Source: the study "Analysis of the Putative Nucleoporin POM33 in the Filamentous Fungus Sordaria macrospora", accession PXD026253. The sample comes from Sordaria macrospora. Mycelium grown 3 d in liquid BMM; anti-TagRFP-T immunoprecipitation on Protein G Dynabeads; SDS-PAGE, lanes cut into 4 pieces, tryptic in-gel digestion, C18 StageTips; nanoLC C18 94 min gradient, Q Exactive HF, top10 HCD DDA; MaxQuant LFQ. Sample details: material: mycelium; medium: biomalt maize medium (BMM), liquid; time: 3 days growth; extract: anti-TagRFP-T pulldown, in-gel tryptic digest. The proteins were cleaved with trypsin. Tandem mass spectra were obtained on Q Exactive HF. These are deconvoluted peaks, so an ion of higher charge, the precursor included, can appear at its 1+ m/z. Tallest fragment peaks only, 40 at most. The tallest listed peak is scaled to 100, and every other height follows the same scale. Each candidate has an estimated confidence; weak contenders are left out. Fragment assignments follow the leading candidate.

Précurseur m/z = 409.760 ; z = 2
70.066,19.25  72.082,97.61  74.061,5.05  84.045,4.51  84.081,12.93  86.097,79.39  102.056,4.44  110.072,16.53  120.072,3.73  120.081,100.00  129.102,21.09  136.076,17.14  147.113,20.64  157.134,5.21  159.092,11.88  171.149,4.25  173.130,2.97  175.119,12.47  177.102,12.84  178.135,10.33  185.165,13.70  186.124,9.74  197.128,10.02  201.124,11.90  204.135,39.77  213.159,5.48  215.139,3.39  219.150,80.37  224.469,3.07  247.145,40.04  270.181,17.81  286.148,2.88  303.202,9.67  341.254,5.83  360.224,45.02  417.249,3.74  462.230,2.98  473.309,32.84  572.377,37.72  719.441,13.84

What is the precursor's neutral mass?
The value is 817.505 Da, the product of (m/z − 1.00728) and 2.

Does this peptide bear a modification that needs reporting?
No, nothing to report.

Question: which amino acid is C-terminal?
The residue is lysine (K).

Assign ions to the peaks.
72.082 (immonium V); 84.081 (immonium K-NH3); 86.097 (immonium L/I); 120.081 (immonium F); 129.102 (y1-H2O); 147.113 (y1); 185.165 (internal VI-CO); 186.124 (y2-H2O); 204.135 (y2); 213.159 (internal VI); 219.150 (a2); 247.145 (b2); 270.181 (internal VIG); 303.202 (y3); 360.224 (y4); 417.249 (internal FVIG); 473.309 (y5); 572.377 (y6); 719.441 (y7)

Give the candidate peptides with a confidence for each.
VFVIGVGK, probability 0.99

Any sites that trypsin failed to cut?
No missed cleavages.

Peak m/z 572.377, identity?
It is y6 at m/z 572.377: the last 6 residues (VIGVGK), charge 1+.